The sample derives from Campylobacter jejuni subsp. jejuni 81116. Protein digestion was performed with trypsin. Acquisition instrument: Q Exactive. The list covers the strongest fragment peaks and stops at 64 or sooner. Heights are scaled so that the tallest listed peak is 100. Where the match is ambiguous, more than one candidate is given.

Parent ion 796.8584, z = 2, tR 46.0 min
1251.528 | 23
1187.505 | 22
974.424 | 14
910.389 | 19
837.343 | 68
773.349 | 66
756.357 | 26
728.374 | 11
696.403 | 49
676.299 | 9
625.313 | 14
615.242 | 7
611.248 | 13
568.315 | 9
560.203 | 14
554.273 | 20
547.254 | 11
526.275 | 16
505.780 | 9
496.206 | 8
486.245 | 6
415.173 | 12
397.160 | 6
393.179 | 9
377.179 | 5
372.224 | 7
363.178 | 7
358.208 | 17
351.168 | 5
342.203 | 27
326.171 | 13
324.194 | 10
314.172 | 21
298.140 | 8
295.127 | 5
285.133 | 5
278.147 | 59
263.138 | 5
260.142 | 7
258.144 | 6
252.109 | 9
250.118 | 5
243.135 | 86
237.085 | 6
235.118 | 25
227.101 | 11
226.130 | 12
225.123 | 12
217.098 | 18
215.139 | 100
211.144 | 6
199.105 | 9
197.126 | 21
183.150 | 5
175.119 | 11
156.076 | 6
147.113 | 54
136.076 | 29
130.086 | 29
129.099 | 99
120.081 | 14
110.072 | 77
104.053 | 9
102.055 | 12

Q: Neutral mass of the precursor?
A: Subtract 1.00728 from the m/z and multiply the result by 2: 1591.702 Da.

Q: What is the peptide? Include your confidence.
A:
1. EIVYNHPEAM(ox)DMK - very high, 99%

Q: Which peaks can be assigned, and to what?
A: 147.113 is y1 +K, 393.179 is y3 +DM, 611.248 is y5 +AM(ox), 837.343 is y7 +PE, 974.424 is y8 +H, 1251.528 is y10 +YN, 243.135 is b2 +EI, 342.203 is b3 +V, 756.357 is b6 +YNH, 130.086 is y1-NH3, 260.142 is y2-H2O, 547.254 is y5-CH4SO, 676.299 is y6-CH4SO, 773.349 is y7-CH4SO, 225.123 is b2-H2O, 324.194 is b3-H2O, 102.055 is a1, 215.139 is a2, 728.374 is a6, 227.101 is internal-PE, 235.118 is internal-HP, 252.109 is internal-NH, 263.138 is internal-VY, 298.140 is internal-PEA, 377.179 is internal-VYN, 415.173 is internal-YNH, 560.203 is internal-PEAM(ox)D, 104.053 is Imm-M, 110.072 is Imm-H, 136.076 is Imm-Y

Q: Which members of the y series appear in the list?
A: y1, y3, y5, y7, y8 and y10.

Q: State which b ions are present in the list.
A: b2, b3 and b6.

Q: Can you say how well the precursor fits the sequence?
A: Error in ppm: +0.7 (calculated m/z 796.8578).

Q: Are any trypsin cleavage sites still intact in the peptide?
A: None.